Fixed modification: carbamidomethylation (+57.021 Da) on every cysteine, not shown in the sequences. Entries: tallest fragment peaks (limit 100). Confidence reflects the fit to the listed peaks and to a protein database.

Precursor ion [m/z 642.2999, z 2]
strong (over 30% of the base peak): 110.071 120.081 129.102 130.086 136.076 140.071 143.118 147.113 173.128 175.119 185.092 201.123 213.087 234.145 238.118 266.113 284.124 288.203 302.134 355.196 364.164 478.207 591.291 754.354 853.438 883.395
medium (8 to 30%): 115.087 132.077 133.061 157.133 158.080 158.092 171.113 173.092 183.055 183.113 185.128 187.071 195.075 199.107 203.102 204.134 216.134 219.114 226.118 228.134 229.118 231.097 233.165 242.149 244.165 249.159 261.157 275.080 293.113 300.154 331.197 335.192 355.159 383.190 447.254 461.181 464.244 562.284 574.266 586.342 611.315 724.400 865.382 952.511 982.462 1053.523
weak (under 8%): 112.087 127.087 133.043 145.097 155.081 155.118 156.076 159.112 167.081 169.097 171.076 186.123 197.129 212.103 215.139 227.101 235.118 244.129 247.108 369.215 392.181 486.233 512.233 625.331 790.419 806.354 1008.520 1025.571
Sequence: ETAVEYINCGK
Conf.: very strong
Next best: none close
PTMs: only the fixed ones
Chemical formula: C54H86N14O20S
Monoisotopic mass: 1282.5864 Da
Mass error: -0.9 ppm
Labelled peaks: 129.10 [y1-H2O], 130.09 [y1-NH3], 133.04 [imm. C(cam)], 136.08 [imm. Y], 143.12 [internal AV-CO], 145.10 [internal TA-CO], 147.11 [y1], 155.08 [internal TA-H2O], 171.11 [internal AV], 173.09 [internal TA], 186.12 [y2-H2O], 201.12 [internal VE-CO], 203.10 [a2], 204.13 [y2], 213.09 [b2-H2O], 228.13 [internal IN], 229.12 [internal VE], 231.10 [b2], 275.08 [internal NC], 284.12 [b3-H2O], 293.11 [internal EY], 300.15 [internal AVE], 302.13 [b3], 364.16 [y3], 383.19 [b4-H2O], 392.18 [internal VEY], 461.18 [y4-NH3], 478.21 [y4], 512.23 [b5-H2O], 574.27 [y5-NH3], 591.29 [y5], 754.35 [y6], 865.38 [y7-H2O], 883.40 [y7], 982.46 [y8]

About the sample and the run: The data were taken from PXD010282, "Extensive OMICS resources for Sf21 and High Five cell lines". The study's record names Spodoptera frugiperda and Trichoplusia ni. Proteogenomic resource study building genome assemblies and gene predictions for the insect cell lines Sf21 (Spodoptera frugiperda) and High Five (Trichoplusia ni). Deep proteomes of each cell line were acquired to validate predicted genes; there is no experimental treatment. Experimental condition: strain: Sf21; material: cells; extract: tryptic peptides, high pH reversed-phase prefractionated; method: MaxQuant Andromeda peak list, HCD FTMS. Protein cleavage by trypsin. Charge deconvolution was applied to those fragments whose charge was readable.